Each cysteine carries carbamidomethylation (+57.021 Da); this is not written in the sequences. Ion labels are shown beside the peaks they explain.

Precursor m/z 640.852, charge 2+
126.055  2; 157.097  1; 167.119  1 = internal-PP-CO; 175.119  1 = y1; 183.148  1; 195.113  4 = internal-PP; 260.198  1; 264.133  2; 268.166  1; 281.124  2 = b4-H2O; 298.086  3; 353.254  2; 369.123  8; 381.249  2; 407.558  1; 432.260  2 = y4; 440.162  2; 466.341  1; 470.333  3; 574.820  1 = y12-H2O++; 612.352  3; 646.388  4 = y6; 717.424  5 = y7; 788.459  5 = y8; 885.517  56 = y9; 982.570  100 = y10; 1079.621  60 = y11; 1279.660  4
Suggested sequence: GGSPPPAATIGLSR
How sure: secure
Other candidates: none found
Modifications: none
Theoretical neutral mass: 1279.6884 Da
Explained intensity: 87%
Backbone bonds with an ion: 8 of 13
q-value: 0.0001
Organism: Trichoplusia ni

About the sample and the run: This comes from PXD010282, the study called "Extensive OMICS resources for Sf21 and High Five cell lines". Species listed for the study: Spodoptera frugiperda and Trichoplusia ni. Proteolytic enzyme: trypsin. The peak lists were processed by MaxQuant, which moves fragments of known charge to their 1+ m/z.